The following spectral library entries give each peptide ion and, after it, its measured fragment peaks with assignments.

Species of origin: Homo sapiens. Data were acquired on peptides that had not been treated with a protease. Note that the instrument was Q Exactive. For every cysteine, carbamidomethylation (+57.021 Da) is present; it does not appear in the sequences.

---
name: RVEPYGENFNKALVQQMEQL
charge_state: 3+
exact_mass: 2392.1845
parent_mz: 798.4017
mz: [101.070, 104.053, 110.072, 120.081, 129.102, 133.086, 136.075, 142.123, 155.070, 177.112, 178.053, 187.144, 191.066, 199.096, 210.026, 215.139, 221.128, 233.129, 239.149, 240.097, 242.150, 243.126, 260.161, 261.124, 263.139, 287.149, 288.203, 331.175, 385.218, 587.042, 645.341, 727.379, 746.404, 831.407, 874.459, 928.464, 937.974, 945.449, 960.509, 989.486, 1078.561, 1092.527, 1102.576, 1206.554, 1223.571, 1230.667, 1329.733, 1387.682, 1405.679, 1501.743, 1516.726, 1518.768, 1604.891, 1617.846, 1733.921, 1745.885, 1848.960, 1920.010, 2082.071, 2134.040, 2162.103, 2180.126, 2281.153, 2802.409]
intensity: [31, 24, 22, 31, 42, 120, 44, 21, 55, 45, 52, 59, 22, 48, 31, 36, 53, 79, 21, 35, 54, 50, 30, 36, 23, 47, 30, 27, 57, 34, 44, 34, 28, 45, 32, 22, 26, 41, 22, 55, 22, 20, 55, 49, 20, 47, 28, 45, 65, 32, 22, 97, 24, 67, 41, 38, 52, 157, 115, 34, 51, 999, 28, 36]
label: ["imm. Q", "imm. M", null, "imm. F", null, null, "imm. Y", null, null, null, null, null, null, null, null, null, null, "b4-NH3 2+", "b2-NH3", null, "y2-H2O", null, "y2", null, null, null, null, null, "b3", null, "b5", null, null, "b7", null, "b16-H2O 2+", null, "b8", null, null, null, "b9", null, "b10", null, null, null, "b12-H2O", "b12", "b13-NH3", null, "b13", null, "b14", null, "b15", null, null, null, "b18", null, null, null, null]
Reliability: firm, 99%